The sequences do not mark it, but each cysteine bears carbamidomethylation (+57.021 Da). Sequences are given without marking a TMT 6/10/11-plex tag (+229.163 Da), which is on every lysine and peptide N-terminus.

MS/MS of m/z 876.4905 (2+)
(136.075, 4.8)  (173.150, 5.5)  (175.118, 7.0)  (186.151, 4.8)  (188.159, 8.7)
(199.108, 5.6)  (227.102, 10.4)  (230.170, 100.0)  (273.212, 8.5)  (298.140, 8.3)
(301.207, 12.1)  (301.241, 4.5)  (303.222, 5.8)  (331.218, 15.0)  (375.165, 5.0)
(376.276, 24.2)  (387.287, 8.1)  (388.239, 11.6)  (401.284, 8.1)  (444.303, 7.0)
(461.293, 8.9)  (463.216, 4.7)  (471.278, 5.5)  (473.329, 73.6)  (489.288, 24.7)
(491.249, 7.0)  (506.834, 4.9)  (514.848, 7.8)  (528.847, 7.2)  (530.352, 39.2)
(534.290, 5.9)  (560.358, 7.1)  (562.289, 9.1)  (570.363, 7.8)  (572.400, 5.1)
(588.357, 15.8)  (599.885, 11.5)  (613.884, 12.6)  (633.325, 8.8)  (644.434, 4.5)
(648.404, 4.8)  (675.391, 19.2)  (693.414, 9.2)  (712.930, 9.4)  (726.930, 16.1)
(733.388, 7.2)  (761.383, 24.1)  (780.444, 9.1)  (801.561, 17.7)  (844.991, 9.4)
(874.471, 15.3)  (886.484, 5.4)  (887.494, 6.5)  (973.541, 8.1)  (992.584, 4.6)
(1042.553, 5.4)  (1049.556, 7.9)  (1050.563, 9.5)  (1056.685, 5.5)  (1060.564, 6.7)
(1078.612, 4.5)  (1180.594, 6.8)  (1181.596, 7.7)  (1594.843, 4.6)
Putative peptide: ASTVSPGGYMVPK
How sure: 0.99
Mods: only the fixed ones | Formula: C73[13C]8H132N16[15N]2O22S | Calculated monoisotopic mass: 1750.9693 Da | Matched intensity: 49% | Bond coverage: 10 of 12 | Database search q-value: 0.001 | Observed mass: 1750.966 Da | Order taken from the database: P6-G8
Fragment ions:
(136.075, 4.8)[Imm-Y]  (173.150, 5.5)[unassigned]  (175.118, 7.0)[unassigned]  (186.151, 4.8)[unassigned]  (188.159, 8.7)[unassigned]
(199.108, 5.6)[unassigned]  (227.102, 10.4)[unassigned]  (230.170, 100.0)[cleaved tag]  (273.212, 8.5)[a1]  (298.140, 8.3)[unassigned]
(301.207, 12.1)[b1]  (301.241, 4.5)[unassigned]  (303.222, 5.8)[unassigned]  (331.218, 15.0)[unassigned]  (375.165, 5.0)[int. PGGY]
(376.276, 24.2)[y1]  (387.287, 8.1)[unassigned]  (388.239, 11.6)[b2]  (401.284, 8.1)[unassigned]  (444.303, 7.0)[unassigned]
(461.293, 8.9)[a3]  (463.216, 4.7)[unassigned]  (471.278, 5.5)[b3-H2O]  (473.329, 73.6)[y2]  (489.288, 24.7)[b3]
(491.249, 7.0)[unassigned]  (506.834, 4.9)[unassigned]  (514.848, 7.8)[unassigned]  (528.847, 7.2)[unassigned]  (530.352, 39.2)[unassigned]
(534.290, 5.9)[unassigned]  (560.358, 7.1)[a4]  (562.289, 9.1)[unassigned]  (570.363, 7.8)[unassigned]  (572.400, 5.1)[y3]
(588.357, 15.8)[b4]  (599.885, 11.5)[unassigned]  (613.884, 12.6)[unassigned]  (633.325, 8.8)[unassigned]  (644.434, 4.5)[unassigned]
(648.404, 4.8)[unassigned]  (675.391, 19.2)[b5]  (693.414, 9.2)[unassigned]  (712.930, 9.4)[unassigned]  (726.930, 16.1)[unassigned]
(733.388, 7.2)[unassigned]  (761.383, 24.1)[unassigned]  (780.444, 9.1)[unassigned]  (801.561, 17.7)[unassigned]  (844.991, 9.4)[unassigned]
(874.471, 15.3)[unassigned]  (886.484, 5.4)[b8]  (887.494, 6.5)[unassigned]  (973.541, 8.1)[unassigned]  (992.584, 4.6)[unassigned]
(1042.553, 5.4)[unassigned]  (1049.556, 7.9)[b9]  (1050.563, 9.5)[b9 iso1]  (1056.685, 5.5)[unassigned]  (1060.564, 6.7)[y8-NH3]
(1078.612, 4.5)[unassigned]  (1180.594, 6.8)[b10]  (1181.596, 7.7)[b10 iso1]  (1594.843, 4.6)[unassigned]
Likely co-fragmented peptide: TCAAQLVSYPGK (2+), giving b2 at 491.249, y3 at 530.352, b3 at 562.289, b4 at 633.325, y4 at 693.414, b5 at 761.383, y5 at 780.444, b6 at 874.471, b7 at 973.541

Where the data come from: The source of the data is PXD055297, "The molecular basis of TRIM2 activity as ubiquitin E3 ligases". The study's record names Homo sapiens and Mus musculus. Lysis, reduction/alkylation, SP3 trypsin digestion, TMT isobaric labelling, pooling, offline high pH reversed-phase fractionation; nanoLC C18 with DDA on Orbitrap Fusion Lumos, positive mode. Experimental condition: method: TMT isobaric labelling, high pH reversed-phase fractionation, nanoLC-MS/MS DDA; fraction: fraction 3. The protease here was trypsin. Fragmentation type: HCD.